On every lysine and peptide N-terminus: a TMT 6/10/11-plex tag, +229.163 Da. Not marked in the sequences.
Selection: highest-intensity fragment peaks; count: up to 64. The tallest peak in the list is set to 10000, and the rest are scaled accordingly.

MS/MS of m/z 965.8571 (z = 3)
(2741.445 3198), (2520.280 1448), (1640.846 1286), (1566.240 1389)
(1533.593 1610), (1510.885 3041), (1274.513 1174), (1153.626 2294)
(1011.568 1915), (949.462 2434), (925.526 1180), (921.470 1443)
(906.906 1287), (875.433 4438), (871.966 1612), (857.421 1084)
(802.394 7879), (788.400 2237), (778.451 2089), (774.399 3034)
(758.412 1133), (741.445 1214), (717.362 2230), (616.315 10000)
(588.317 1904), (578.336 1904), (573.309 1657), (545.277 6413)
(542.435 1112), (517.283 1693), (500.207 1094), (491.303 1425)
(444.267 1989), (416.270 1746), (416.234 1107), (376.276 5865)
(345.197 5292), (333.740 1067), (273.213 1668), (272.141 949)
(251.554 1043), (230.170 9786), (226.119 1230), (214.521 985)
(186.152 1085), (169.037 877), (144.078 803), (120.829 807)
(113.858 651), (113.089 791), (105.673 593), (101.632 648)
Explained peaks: {"cleaved tag": 230.170, "b1": 345.197, "y1": 376.276, "a2": 416.270, "b2": 444.267, "y2": 491.303, "b3": 573.309, "y3": 578.336, "b5": 717.362, "y5": 778.451, "b6": 788.400, "b7-H2O": 857.421, "b13^2": 871.966, "b7": 875.433, "y6": 925.526, "y8": 1153.626, "y9": 1510.885, "b20": 2520.280}
Top hit: DVEGSASPQIGDKVEFSISDK (very strong, 99%)
Modified residues: only the fixed ones; Formula: C118[13C]12H210N27[15N]3O43; Monoisotopic mass: 2894.5482 Da; Error: +0.4 ppm; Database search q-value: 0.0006; Species: Canis lupus; Neutral mass: 2894.549 Da; Order taken from the database: G4-S5, P8-D12, V14-E15, S17-I18

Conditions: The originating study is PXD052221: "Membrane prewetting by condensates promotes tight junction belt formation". Species: Canis lupus familiaris. Sample details: strain: MDCK-II. The sample was digested using trypsin. Spectrometer: Orbitrap Fusion Lumos.